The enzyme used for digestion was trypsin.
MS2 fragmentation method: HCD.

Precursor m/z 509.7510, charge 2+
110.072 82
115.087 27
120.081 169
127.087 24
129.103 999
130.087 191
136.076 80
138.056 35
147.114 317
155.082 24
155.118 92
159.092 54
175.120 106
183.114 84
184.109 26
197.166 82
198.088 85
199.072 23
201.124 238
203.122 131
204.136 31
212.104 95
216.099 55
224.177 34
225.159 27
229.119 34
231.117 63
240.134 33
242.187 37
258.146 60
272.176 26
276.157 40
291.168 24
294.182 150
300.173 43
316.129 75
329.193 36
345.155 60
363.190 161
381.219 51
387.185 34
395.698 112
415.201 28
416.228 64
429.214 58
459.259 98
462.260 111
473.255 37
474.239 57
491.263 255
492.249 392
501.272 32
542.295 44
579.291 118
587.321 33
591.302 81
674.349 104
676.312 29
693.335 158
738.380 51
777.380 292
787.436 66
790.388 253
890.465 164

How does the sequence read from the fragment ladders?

Given a precursor m/z of 509.7510 and a charge of 2+, the neutral mass equals 1017.487 Da.

The y-ion series, read from the C-terminus, with a start of 19.018 (water plus a proton):
y1 175.120: +156.102 = R
y2 272.176: +97.056 = P
y3 329.193: +57.017 = G
y4 416.228: +87.035 = S
y5 579.291: +163.063 = Y
y6 693.335: +114.044 = N
y7 790.388: +97.053 = P
Difference between MH+ and the last y ion: 228.11 = perhaps D + L/I, or E + V, or M + P (order unknown)

What the steps support is [228.11]PNYSGPR; they leave the rest open.

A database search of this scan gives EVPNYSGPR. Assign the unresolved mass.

- EV: calculated 228.111, observed 228.11
Whole peptide: calculated 1017.488 Da, measured 1017.487.

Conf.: 99%
Labelled peaks: 136.08 (imm(Y)), 175.12 (y1), 201.12 (a2), 229.12 (b2), 272.18 (y2), 329.19 (y3), 387.19 (y7-NH3++), 395.70 (y7++), 416.23 (y4), 579.29 (y5), 676.31 (y6-NH3), 693.34 (y6), 790.39 (y7)
Another precursor seems to contribute: VMISGAPASGK, charge 2, m/z 509.27; its peaks: 147.11 (y1), 204.14 (y2), 231.12 (b2), 291.17 (y3), 459.26 (y5), 587.32 (y7), 674.35 (y8), 787.44 (y9)